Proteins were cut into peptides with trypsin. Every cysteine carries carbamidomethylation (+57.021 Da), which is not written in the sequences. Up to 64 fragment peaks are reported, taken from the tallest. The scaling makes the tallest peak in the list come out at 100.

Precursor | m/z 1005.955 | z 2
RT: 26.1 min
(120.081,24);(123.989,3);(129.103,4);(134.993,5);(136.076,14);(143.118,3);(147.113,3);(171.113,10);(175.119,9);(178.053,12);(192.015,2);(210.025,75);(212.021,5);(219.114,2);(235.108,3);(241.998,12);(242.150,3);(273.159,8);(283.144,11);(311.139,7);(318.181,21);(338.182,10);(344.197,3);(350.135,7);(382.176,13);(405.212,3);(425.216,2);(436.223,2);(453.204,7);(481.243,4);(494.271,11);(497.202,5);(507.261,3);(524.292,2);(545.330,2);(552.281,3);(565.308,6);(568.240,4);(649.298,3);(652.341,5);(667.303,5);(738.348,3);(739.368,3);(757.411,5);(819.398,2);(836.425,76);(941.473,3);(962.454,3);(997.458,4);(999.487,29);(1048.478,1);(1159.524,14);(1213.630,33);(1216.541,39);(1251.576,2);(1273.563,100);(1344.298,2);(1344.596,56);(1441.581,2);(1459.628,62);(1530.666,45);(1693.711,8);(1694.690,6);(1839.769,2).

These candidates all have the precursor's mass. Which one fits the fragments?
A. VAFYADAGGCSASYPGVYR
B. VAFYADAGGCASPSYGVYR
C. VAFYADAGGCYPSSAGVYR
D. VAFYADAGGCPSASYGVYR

VAFYADAGGCYPSSAGVYR (C).

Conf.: near certain
Peak annotations: y1 175.12 | y2 338.18 | y4 494.27 | y5 565.31 | y6 652.34 | y7 739.37 | y8 836.43 | y9 999.49 | y10 1159.52 | y11 1216.54 | y12 1273.56 | y13 1344.60 | y14 1459.63 | y15 1530.67 | y16 1693.71 | b2 171.11 | b3 318.18 | b4 481.24 | b5 552.28 | b6 667.30 | b7 738.35 | y8-NH3 819.40 | b6-H2O 649.30 | a2 143.12 | internal-AF 219.11 | internal-YA 235.11 | internal-FY-CO 283.14 | internal-FY 311.14 | internal-YAD 350.14 | internal-AFY 382.18 | internal-FYAD 497.20 | immonium F 120.08 | immonium Y 136.08